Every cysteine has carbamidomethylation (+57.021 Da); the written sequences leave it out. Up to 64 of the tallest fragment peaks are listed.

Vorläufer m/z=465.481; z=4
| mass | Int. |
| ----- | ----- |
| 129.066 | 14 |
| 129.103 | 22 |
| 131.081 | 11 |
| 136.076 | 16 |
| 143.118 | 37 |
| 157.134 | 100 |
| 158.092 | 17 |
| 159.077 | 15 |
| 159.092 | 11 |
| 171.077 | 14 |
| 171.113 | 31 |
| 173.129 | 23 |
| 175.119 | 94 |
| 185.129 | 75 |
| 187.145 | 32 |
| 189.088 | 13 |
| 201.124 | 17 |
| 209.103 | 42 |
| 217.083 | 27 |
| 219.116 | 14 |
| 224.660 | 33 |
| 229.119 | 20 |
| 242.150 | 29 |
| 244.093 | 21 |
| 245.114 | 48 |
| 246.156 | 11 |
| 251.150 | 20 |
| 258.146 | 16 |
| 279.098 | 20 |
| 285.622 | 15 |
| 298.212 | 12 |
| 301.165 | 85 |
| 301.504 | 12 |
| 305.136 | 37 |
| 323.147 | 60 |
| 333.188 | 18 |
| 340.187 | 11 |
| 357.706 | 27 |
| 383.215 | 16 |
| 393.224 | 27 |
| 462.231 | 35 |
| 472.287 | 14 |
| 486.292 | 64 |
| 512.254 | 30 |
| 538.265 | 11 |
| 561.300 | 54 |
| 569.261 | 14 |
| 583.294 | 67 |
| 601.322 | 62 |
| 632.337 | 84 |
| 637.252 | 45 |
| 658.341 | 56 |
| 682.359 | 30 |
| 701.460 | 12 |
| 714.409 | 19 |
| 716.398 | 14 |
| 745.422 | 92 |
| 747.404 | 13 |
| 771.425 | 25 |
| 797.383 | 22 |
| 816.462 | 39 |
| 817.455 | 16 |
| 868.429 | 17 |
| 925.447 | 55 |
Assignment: HANPCGIAIGADVAEAHR
Estimated confidence: 99%
Modified residues: only the fixed ones
Calculated monoisotopic mass: 1857.8904 Da
Explained intensity: 29%
Precursor neutral mass: 1857.895 Da
Order taken from the database: H1-A2, P4-G6, I7-I9, A16-H17
What each peak is: 158.092 [y_1-NH3]; 175.119 [y_1]; 209.103 [b_2]; 242.150 [internal GIA]; 244.093 [internal GAD]; 298.212 [internal IAI]; 305.136 [b_3-H2O]; 323.147 [b_3]; 383.215 [y_3]; 512.254 [y_4]; 583.294 [y_5]; 637.252 [b_6]; 682.359 [y_6]; 797.383 [y_7]; 868.429 [y_8]; 925.447 [y_9]

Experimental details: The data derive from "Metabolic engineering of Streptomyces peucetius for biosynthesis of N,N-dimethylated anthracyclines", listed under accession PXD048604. This one is from Streptomyces peucetius subsp. caesius. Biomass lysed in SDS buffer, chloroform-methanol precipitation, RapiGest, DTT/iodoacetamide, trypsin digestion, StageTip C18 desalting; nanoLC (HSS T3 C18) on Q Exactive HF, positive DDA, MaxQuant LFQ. The protease here was trypsin. Fragmentation: HCD; instrument: Q Exactive HF.